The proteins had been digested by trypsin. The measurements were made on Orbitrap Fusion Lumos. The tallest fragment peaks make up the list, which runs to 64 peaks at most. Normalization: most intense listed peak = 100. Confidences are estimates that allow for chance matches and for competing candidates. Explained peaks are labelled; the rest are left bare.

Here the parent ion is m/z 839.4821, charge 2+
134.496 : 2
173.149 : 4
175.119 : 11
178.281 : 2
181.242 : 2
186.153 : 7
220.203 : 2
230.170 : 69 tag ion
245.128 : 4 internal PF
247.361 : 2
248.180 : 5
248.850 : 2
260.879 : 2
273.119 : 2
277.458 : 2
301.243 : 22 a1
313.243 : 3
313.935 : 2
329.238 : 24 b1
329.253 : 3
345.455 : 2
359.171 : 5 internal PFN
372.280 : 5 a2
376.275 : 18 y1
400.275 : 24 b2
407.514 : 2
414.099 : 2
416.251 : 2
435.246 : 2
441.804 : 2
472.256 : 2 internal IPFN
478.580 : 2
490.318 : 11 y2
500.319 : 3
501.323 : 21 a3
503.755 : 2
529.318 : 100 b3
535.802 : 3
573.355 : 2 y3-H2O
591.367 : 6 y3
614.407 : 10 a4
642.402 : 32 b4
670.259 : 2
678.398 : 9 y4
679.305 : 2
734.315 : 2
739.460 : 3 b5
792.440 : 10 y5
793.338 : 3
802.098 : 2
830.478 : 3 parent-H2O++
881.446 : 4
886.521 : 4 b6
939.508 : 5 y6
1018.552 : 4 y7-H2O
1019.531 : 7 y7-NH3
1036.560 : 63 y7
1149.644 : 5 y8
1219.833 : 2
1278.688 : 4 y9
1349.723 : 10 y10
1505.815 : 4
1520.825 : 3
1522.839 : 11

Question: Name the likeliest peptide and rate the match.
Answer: {"[TMT6plex]-VAEIPFNSTNK[TMT6plex]": "secure"}

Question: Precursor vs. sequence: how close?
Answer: Since the calculated m/z is 839.4824, the error works out to -0.4 ppm.